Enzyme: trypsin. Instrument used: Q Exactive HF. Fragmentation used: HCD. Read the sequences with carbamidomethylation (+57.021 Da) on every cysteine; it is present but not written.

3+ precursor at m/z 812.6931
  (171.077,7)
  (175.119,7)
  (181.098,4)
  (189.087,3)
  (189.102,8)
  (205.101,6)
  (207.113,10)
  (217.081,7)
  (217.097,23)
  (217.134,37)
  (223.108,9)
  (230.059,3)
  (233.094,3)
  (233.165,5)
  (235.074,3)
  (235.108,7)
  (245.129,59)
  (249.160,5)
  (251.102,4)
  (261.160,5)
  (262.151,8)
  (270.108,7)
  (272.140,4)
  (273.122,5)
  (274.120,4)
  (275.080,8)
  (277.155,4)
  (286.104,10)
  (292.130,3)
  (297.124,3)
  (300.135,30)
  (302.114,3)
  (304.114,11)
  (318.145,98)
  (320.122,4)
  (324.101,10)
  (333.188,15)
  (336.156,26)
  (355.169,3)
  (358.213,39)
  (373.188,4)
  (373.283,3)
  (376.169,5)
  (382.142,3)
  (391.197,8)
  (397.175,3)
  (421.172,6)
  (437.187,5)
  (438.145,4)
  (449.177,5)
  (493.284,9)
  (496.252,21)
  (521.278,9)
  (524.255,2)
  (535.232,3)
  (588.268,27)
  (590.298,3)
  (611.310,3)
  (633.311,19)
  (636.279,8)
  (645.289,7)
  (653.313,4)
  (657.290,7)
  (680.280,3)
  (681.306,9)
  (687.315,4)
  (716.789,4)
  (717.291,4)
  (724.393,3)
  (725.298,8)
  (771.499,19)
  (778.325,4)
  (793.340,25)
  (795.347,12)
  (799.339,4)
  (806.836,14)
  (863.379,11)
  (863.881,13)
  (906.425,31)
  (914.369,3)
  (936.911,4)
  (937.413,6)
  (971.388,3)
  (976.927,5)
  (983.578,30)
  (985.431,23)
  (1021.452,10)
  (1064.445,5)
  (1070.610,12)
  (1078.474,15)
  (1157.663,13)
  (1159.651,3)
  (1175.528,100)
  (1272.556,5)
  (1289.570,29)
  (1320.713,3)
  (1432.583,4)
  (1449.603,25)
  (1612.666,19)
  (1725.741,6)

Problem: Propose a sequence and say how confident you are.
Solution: FSTMPFLYCNPGDICHYASR (0.99)

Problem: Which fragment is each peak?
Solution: y(10) at 1175.53; b(3)-H2O at 318.15; int(PF) at 245.13; int(PFL) at 358.21; int(PF-CO) at 217.13; y(7) at 906.43; y(11) at 1289.57; y(10)(2+) at 588.27; b(3) at 336.16; y(12) at 1449.60; y(6) at 793.34; b(2)-H2O at 217.10; y(16)(2+) at 985.43; y(4) at 496.25; y(5) at 633.31; y(13) at 1612.67; y(9) at 1078.47; y(3) at 333.19; y(13)(2+) at 806.84; y(14)(2+) iso1 at 863.88; int(PFLYCN) at 795.35; y(14)(2+) at 863.38; y(8) at 1021.45; int(YC) at 324.10; a(2) at 207.11; int(PFLY) at 521.28; int(PFLYC) at 681.31; y(12)(2+) at 725.30; y(11)-H2O(2+) at 636.28; int(CN) at 275.08; y(2) at 262.15; b(2) at 235.11; y(11)(2+) at 645.29; int(ST-H2O) at 171.08; y(1) at 175.12; int(PGD) at 270.11; int(TM-CO) at 205.10; y(14) at 1725.74; y(15)(2+) iso1 at 937.41; int(MPF) at 376.17; int(FL) at 261.16; int(LY-CO) at 249.16; int(LYC) at 437.19; int(FL-CO) at 233.17; y(16)-NH3(2+) at 976.93; y(15)(2+) at 936.91; int(IC) at 274.12; y(12)-NH3 at 1432.58; int(YCN) at 438.15; y(12)-NH3(2+) iso1 at 717.29; y(12)-NH3(2+) at 716.79; int(LY) at 277.16; int(PGDICH) at 680.28; int(TM) at 233.09; y(6)(2+) at 397.18; int(ST) at 189.09